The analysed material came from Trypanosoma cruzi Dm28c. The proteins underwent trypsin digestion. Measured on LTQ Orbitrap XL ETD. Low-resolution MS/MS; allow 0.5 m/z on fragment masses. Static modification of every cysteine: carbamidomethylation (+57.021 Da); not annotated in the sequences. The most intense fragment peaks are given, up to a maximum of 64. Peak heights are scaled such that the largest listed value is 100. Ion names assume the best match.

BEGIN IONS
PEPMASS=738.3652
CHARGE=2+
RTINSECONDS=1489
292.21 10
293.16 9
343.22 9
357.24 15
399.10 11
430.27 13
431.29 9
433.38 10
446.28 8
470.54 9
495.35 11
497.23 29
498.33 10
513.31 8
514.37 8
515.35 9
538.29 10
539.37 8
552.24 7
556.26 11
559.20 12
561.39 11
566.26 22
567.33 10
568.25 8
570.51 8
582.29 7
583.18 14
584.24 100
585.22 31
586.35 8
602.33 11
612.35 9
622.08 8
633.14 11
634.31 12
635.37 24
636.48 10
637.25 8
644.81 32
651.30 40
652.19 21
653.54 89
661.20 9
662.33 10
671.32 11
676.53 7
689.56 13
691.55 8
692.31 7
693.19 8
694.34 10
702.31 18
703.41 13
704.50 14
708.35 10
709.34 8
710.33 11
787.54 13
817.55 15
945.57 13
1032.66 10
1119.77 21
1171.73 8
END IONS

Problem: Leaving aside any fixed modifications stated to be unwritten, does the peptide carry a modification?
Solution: No reportable modification.

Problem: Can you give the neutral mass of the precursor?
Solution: Mass (neutral) 1474.716 Da, computed as (m/z − 1.00728) × 2.

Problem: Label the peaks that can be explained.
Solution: [(433.38, "y4"), (561.39, "y5 +Q"), (689.56, "y6 +Q"), (817.55, "y7 +Q"), (945.57, "y8 +Q"), (1032.66, "y9 +S"), (1119.77, "y10 +S"), (653.54, "y11^2 +W"), (357.24, "b3 +AVW"), (787.54, "b7"), (1171.73, "b10 +QQQ"), (513.31, "b5-H2O"), (514.37, "b5-NH3")]

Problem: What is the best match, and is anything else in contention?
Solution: AVWSSQQQQQTGK
Reliability: very strong
Other contenders: none